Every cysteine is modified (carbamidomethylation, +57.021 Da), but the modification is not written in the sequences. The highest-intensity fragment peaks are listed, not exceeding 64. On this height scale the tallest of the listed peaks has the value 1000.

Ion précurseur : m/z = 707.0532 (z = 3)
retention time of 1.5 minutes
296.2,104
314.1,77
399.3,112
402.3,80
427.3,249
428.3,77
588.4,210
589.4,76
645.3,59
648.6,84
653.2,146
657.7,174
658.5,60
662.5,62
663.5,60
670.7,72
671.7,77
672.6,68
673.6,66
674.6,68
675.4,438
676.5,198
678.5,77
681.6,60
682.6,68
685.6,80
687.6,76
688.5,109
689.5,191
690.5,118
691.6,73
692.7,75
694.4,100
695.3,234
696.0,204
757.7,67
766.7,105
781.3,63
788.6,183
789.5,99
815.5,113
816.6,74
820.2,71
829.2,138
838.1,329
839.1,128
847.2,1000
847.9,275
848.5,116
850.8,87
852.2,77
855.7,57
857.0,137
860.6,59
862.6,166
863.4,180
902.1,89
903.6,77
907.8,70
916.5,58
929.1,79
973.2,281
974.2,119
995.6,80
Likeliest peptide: LSIIPQYTLNSTLSWQVR [fairly high]
Modifications: none
Chemical formula: C97H155N25O28
Precursor error: -4.5 ppm
Intensity explained: 47%
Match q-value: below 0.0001
Observed mass: 2118.138 Da
Order not shown by the fragments: L1-I3, P5-Y7, L9-T12, Q16-V17
Fragment assignments:
| m/z | ion |
|---|---|
| 296.2 | b3-H2O |
| 399.3 | a4 |
| 402.3 | y3 |
| 427.3 | b4 |
| 428.3 | b4 13C |
| 588.4 | y4 |
| 589.4 | y4 13C |
| 653.2 | y11 2+ |
| 675.4 | y5 |
| 676.5 | y5 13C |
| 766.7 | b14 2+ |
| 788.6 | y6 |
| 789.5 | y6 13C |
| 815.5 | b7 |
| 816.6 | b7 13C |
| 838.1 | y14-H2O 2+ |
| 847.2 | y14 2+ |
| 903.6 | y15 2+ |
| 916.5 | b8 |
| 973.2 | b17 2+ |

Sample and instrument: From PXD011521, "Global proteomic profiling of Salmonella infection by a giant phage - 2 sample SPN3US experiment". Digestion enzyme: trypsin. What were the spectra measured on? LTQ Orbitrap Velos. Fragment m/z values are accurate only to about 0.5.